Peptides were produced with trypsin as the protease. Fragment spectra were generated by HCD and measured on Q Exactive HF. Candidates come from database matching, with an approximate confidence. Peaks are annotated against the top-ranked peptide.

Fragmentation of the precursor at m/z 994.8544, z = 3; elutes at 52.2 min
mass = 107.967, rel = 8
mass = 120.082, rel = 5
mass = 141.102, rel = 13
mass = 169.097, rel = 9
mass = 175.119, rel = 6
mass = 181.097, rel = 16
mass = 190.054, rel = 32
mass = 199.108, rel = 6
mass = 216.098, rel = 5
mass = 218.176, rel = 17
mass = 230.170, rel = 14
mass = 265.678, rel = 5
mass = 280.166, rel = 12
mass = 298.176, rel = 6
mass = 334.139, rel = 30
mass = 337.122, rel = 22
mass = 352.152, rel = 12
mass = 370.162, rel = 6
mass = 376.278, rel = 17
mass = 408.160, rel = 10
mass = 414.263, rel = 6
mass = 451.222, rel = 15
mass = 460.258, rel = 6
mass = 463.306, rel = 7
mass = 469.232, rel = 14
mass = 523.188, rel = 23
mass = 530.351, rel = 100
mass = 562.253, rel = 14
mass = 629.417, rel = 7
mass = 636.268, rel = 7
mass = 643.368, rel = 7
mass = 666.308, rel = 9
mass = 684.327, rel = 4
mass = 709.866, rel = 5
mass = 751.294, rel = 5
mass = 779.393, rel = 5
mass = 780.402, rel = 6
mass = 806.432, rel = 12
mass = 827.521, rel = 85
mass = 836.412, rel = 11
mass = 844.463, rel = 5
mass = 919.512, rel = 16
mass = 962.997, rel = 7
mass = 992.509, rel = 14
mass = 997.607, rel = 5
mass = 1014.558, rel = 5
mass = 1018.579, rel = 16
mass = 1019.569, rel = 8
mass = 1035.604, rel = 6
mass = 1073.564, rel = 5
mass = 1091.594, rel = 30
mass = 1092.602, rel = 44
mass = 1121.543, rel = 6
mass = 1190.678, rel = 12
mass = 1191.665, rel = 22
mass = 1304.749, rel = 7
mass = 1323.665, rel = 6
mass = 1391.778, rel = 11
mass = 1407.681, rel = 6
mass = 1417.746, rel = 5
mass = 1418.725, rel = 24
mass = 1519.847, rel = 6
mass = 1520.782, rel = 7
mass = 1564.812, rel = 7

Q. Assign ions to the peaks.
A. 376.28: y1; 530.35: y3; 265.68: y3^2; 629.42: y4; 827.52: y6; 414.26: y6^2; 190.05: b1; 337.12: b2; 408.16: b3; 523.19: b4; 636.27: b5; 751.29: b6; 280.17: int PTV-H2O; 298.18: int PTV; 334.14: int FAD; 120.08: immonium F; 230.17: tag ion

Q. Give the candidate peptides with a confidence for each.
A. (+42.01)-M(+15.99)FADLDYDIEEDK(+229.16)LGIPTVPGK(+229.16) (99%)

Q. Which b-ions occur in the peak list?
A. b1, b2, b3, b4, b5 and b6.

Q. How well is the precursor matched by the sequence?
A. Taking 994.8523 as the calculated m/z, the error equals +2.2 ppm.

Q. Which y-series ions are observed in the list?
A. y1, y3, y4 and y6.

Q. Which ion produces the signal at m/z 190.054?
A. m/z 190.054, ion b1, the first residue (M), charge 1+.